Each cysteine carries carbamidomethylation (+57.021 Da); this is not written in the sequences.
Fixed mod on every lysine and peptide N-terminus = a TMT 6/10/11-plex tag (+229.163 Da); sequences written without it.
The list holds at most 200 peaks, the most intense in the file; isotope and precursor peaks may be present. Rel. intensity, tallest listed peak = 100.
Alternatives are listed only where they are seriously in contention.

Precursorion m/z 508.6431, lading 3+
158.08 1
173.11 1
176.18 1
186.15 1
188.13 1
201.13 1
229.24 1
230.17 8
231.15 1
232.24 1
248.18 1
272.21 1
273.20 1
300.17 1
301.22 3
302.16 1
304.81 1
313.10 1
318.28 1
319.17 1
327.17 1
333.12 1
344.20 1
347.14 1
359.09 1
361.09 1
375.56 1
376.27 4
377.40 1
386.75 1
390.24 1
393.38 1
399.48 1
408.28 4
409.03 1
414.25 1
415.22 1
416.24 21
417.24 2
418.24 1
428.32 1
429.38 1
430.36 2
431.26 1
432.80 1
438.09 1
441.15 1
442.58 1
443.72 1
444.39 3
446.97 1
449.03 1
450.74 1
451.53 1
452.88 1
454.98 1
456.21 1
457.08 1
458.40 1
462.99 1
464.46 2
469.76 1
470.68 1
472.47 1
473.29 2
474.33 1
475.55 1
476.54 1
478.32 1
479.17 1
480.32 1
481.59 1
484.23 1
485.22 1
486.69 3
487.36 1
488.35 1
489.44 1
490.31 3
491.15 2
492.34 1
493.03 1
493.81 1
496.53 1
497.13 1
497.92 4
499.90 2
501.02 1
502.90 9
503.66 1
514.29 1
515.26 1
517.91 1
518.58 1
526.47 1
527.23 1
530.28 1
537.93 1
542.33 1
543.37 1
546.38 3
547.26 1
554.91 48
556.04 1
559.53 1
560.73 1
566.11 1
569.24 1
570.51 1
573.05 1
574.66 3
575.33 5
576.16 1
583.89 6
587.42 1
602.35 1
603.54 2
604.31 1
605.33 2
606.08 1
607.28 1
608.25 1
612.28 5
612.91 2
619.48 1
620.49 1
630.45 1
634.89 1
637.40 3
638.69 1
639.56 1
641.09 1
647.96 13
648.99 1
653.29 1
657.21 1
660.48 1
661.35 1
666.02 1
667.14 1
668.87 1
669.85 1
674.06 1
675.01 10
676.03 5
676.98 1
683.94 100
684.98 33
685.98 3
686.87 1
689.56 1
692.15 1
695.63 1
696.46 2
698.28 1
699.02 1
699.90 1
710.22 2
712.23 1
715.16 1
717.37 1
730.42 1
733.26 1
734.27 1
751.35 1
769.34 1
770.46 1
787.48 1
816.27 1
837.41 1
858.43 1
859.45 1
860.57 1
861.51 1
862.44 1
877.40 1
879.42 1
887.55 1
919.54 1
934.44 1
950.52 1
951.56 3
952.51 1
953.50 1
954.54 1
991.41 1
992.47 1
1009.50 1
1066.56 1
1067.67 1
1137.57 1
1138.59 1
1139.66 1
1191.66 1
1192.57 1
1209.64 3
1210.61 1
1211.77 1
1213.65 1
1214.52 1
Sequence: ADNKFNK - very strong
PTMs: only the fixed ones
Elemental formula: C60[13C]12H117N14[15N]3O18
Calculated monoisotopic mass: 1522.9076 Da
Precursor error: -0.1 ppm
Intensity explained: 27%
Backbone bonds with an ion: 6 of 6
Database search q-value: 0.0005
From protein: Immunoglobulin G-binding protein A (spa, P38507)
Precursor neutral mass: 1522.907 Da
Peak annotations: 376.27: y1+, 490.31: y2+, 637.40: y3+, 497.92: y4++, 554.91: y5++, 612.28: y6++, 301.22: b1+, 416.24: b2+, 444.39: b4++, 575.33: b6++, 502.90: prec-H2O+++, 377.40: y1+ iso1, 417.24: b2+ iso1

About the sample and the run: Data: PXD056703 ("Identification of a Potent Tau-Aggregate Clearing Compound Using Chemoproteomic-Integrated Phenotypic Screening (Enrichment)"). Sample origin: Homo sapiens. Experimental condition: strain: SH-SY5Y; material: cell lysate; extract: streptavidin enrichment of probe-labelled proteins. The enzyme used for digestion was trypsin. Note that the data were acquired on Orbitrap Fusion Lumos with CID fragmentation. Fragment m/z values are accurate only to about 0.5.